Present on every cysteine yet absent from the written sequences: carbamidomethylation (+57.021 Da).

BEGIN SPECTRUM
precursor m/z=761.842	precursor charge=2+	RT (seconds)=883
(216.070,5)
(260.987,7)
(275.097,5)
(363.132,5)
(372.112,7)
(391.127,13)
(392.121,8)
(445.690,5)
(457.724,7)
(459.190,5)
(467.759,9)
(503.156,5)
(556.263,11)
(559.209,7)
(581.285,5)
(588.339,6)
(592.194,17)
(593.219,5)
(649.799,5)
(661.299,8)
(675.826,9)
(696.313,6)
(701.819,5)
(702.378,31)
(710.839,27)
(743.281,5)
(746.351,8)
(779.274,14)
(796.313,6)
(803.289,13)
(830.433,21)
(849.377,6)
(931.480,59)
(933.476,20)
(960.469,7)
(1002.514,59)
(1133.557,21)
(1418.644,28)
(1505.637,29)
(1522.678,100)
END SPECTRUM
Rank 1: MEEMATQNQELAK - 99%
Explained intensity: 49%
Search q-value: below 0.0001
Source protein: PH domain-containing protein (PDIGIT_LOCUS7539, A0A9W4UEY8)
Location: 400-412
Observed mass: 1521.669 Da
Stretches of unproven order: M1-E3, Q9-K13
Fragment annotation: 1522.678: precursor; 931.480: y8; 1002.514: y9; 702.378: y6; 830.433: y7; 1133.557: y10; 588.339: y5; 503.156: b4-H2O

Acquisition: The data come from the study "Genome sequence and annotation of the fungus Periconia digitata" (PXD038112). Derived from Periconia digitata. Sample details: strain: Y3 (CNCM I-4278); material: mycelium. Digestion was done with trypsin. Instrument = timsTOF Pro.